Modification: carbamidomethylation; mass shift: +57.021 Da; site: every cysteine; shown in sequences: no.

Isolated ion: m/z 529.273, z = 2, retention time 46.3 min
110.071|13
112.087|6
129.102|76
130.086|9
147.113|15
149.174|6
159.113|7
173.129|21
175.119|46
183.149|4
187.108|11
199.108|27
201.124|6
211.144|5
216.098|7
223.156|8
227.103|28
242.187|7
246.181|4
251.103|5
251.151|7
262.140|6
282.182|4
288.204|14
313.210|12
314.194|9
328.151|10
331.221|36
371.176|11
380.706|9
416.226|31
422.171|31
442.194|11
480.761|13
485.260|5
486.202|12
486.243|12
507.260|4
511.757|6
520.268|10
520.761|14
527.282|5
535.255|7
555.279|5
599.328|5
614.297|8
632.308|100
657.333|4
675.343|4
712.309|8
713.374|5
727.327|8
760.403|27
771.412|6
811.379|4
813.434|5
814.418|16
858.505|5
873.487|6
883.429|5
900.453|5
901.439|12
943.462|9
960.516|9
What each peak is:
  175.119 y1 +R
  331.221 y2 +R
  416.226 y7^2+
  227.103 b2 +PE
  328.151 b3 +T
  442.194 b4 +N
  555.279 b5 +I
  727.327 b7 +GD
  883.429 b8 +R
  313.210 y2-H2O
  314.194 y2-NH3
  485.260 y4-H2O
  486.243 y4-NH3
  599.328 y5-NH3
  713.374 y6-NH3
  813.434 y7-H2O
  814.418 y7-NH3
  943.462 y8-NH3
  199.108 a2
  527.282 a5
  520.268 precursor-H2O^2+
  520.761 precursor-NH3^2+
  112.087 immonium R-NH3
Peptide matches:
1) PETNIGDRR (confidence 99%)
Mods: none
Theoretical neutral mass: 1056.5312 Da
Explained intensity: 38%
Bond coverage: 6 of 8
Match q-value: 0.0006
Protein: LytR/CpsA/Psr regulator C-terminal domain-containing protein (HMPREF0397_1146, D5RD61)
Taxon: Fusobacterium nucleatum
Specificity: one end was not made by the enzyme

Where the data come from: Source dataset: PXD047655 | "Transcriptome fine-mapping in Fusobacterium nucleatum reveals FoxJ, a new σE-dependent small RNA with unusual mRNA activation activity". The biological source of the sample is Fusobacterium nucleatum subsp. nucleatum ATCC 23726. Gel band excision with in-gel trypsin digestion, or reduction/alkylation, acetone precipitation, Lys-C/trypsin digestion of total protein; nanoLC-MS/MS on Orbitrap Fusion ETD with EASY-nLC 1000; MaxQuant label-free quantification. Sample details: strain: ATCC 23726; material: cells; genome: NZ_CP028109.1. The proteins were cleaved with trypsin. The measurements used Orbitrap Fusion as the mass spectrometer and HCD for fragmentation.